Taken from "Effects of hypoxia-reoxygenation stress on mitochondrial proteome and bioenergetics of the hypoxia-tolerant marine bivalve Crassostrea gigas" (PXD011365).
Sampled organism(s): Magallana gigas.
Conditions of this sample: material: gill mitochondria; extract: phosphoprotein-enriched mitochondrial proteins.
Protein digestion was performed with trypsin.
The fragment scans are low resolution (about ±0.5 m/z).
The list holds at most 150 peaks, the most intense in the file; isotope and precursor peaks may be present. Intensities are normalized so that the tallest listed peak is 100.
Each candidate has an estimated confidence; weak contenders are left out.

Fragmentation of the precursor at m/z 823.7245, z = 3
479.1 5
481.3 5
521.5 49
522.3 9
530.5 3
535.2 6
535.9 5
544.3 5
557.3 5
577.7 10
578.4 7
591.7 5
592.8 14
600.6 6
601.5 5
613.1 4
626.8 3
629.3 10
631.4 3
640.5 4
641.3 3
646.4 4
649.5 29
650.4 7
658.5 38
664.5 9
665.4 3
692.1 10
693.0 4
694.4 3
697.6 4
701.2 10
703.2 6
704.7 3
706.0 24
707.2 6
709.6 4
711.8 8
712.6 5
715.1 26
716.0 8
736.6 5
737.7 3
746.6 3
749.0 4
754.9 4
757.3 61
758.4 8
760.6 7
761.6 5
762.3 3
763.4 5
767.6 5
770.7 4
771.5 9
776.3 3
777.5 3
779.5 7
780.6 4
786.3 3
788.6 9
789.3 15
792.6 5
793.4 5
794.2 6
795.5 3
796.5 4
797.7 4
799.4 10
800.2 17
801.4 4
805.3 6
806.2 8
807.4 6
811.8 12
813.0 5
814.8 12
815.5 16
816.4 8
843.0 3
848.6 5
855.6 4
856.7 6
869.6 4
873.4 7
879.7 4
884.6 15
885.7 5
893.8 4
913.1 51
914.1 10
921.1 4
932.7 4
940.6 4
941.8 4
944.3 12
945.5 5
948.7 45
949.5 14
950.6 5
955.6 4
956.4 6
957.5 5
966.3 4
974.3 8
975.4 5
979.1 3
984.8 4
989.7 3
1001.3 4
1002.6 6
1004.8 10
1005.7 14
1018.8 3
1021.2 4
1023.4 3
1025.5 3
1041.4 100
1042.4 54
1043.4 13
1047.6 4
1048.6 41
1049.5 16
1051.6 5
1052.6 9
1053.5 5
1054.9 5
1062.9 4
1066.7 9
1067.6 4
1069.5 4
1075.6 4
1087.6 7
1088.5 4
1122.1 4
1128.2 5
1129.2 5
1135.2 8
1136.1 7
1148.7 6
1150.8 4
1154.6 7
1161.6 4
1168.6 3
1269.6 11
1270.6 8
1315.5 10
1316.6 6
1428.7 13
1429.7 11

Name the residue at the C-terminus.
Residue: arginine (R).

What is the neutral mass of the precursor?
Mass (neutral) 2468.152 Da, computed as (m/z − 1.00728) × 3.

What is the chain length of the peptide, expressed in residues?
Length: 21 residues.

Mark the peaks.
629.3 -> y4, 815.5 -> y6, 944.3 -> y7, 1041.4 -> y8, 521.5 -> y8(2+), 1154.6 -> y9, 1269.6 -> y10, 692.1 -> y11(2+), 799.4 -> y13(2+), 613.1 -> b6, 974.3 -> b9, 1087.6 -> b10, 1315.5 -> b12, 658.5 -> b12(2+), 1428.7 -> b13, 715.1 -> b13(2+), 1066.7 -> b19(2+), 649.5 -> b12-H2O(2+), 706.0 -> b13-H2O(2+), 816.4 -> y6 M+1, 945.5 -> y7 M+1, 975.4 -> b9 M+1, 1042.4 -> y8 M+1, 1088.5 -> b10 M+1, 1270.6 -> y10 M+1, 1316.6 -> b12 M+1, 1429.7 -> b13 M+1

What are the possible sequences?
SSHDGEFLTIIDLPEGEYQYR
Conf.: 0.99

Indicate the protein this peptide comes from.
5'-AMP-activated protein kinase subunit beta-1 (CGI_10025389, K1R1Z4), residues 102 to 122.

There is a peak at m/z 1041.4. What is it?
m/z 1041.4 is assigned as y8, that is, the last 8 residues (PEGEYQYR), charge 1+.

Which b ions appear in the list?
b6, b9, b10, b12, b13 and b19.